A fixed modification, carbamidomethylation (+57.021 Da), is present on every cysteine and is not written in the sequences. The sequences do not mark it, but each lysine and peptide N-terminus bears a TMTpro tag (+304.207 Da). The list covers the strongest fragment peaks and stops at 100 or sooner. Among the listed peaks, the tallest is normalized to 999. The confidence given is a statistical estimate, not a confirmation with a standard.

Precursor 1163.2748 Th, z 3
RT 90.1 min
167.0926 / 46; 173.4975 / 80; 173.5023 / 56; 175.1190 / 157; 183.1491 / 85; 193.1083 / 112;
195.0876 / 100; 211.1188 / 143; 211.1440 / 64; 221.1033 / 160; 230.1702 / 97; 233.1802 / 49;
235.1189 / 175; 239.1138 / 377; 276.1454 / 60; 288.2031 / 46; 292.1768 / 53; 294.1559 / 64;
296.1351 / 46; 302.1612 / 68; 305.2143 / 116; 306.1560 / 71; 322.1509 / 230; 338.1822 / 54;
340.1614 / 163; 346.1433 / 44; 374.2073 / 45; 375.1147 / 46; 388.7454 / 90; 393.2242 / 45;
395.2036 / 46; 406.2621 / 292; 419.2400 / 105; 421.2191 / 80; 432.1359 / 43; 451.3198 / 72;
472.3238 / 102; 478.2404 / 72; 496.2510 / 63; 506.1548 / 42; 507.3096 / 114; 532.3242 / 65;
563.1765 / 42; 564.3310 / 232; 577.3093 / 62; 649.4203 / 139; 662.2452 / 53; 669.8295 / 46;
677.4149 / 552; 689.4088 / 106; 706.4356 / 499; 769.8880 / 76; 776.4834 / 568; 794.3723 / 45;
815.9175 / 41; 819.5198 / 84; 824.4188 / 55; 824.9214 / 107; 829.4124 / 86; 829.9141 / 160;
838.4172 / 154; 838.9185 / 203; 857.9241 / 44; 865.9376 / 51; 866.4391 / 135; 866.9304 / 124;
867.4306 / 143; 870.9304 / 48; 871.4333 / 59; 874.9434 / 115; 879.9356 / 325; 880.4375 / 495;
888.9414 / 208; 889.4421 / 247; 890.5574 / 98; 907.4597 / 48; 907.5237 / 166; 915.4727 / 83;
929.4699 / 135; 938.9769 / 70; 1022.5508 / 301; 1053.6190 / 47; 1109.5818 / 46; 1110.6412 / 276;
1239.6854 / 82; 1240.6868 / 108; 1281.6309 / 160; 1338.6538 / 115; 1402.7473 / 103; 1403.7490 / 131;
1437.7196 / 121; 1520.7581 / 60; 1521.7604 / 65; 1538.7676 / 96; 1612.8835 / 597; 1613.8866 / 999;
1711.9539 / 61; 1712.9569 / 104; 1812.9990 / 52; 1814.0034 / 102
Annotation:
y1: 175.1190
y2: 288.2031
y4: 472.3238
y6: 706.4356
y7: 819.5198
y8: 890.5574
y9: 1053.6190
y10: 1110.6412
y11: 1239.6854
y12: 1402.7473
y14: 1612.8835
y15: 1711.9539
y16: 1812.9990
b1: 406.2621
b2: 507.3096
b3: 564.3310
b4: 677.4149
b5: 776.4834
b6: 907.5237
b7: 1022.5508
b8: 1109.5818
b10: 1281.6309
b11: 1338.6538
b12: 1437.7196
b13: 1538.7676
b14 2+: 838.4172
b15 2+: 888.9414
y6-NH3: 689.4088
b13-H2O: 1520.7581
b14-H2O 2+: 829.4124
b15-H2O 2+: 879.9356
b16-H2O 2+: 929.4699
a4: 649.4203
internal PI-CO: 183.1491
internal TH-CO: 211.1188
internal PI: 211.1440
internal TH-H2O: 221.1033
internal PH: 235.1189
internal TH: 239.1138
internal PHA: 306.1560
internal THT-H2O: 322.1509
internal VTH: 338.1822
internal THT: 340.1614
internal VMD: 346.1433
internal PIY: 374.2073
internal DSGD: 375.1147
internal GVTH: 395.2036
internal ALPH: 419.2400
internal PHAIL: 532.3242
tag ion: 305.2143
b14-H2O 2+ M+1: 829.9141
b14 2+ M+1: 838.9185
b15-H2O 2+ M+1: 880.4375
b15 2+ M+1: 889.4421
y11 M+1: 1240.6868
y12 M+1: 1403.7490
b13-H2O M+1: 1521.7604
y14 M+1: 1613.8866
y15 M+1: 1712.9569
y16 M+1: 1814.0034
Peptide: TTGIVMDSGDGVTHTVPIYEGYALPHAILR - 99%
Modifications: only the fixed ones | Calculated mass: 3486.8142 Da | Mass error: -3.3 ppm | Explained intensity: 79% | Bonds covered: 25 of 29 | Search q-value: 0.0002 | Measured neutral mass: 3486.803 Da

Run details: Taxonomy: Rattus norvegicus. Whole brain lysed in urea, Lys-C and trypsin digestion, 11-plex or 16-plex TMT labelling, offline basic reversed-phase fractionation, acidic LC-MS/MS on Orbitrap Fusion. Recorded for this sample: material: whole brain. The proteins were cleaved with trypsin. Spectra were acquired by HCD fragmentation; the instrument was Orbitrap Fusion.